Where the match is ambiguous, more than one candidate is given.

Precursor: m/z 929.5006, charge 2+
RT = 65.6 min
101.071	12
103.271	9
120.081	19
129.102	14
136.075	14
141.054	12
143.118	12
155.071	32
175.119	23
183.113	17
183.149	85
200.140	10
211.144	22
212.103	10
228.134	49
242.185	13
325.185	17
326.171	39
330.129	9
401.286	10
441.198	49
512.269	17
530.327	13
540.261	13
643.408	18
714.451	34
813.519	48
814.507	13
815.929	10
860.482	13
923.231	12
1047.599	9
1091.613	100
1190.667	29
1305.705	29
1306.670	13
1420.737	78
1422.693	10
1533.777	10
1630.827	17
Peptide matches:
* LNPIDDVYDVALELLR (99%)
Precursor mass error: -0.9 ppm; Matched intensity: 72%; Cleavages seen: 12 of 15; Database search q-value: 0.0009; Order not fixed by the main ion series: L1-N2, Y8-D9
Fragment ions: immonium Y = 136.075 | y1+ = 175.119 | int PI-CO = 183.149 | a2+ = 200.140 | int PI = 211.144 | int NP = 212.103 | b2+ = 228.134 | b3+ = 325.185 | int PID = 326.171 | int DDV = 330.129 | y3+ = 401.286 | int PIDD = 441.198 | y4+ = 530.327 | y5+ = 643.408 | y6+ = 714.451 | y7+ = 813.519 | y14++ = 815.929 | y9+ = 1091.613 | y10+ = 1190.667 | y11+ = 1305.705 | y12+ = 1420.737

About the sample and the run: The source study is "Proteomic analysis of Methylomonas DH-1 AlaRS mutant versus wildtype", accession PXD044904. Species of origin: Methylomonas sp. Cell lysate proteins (100 µg) in TEAB reduced with DTT, alkylated with IAA, trypsin-digested, desalted on Oasis HLB; nanoLC on PepMap C18 50 cm, 130 min gradient; Q Exactive Plus positive mode, data-dependent top 12. The peptides come from proteins digested with trypsin. The measurements used Q Exactive Plus as the mass spectrometer and HCD for fragmentation.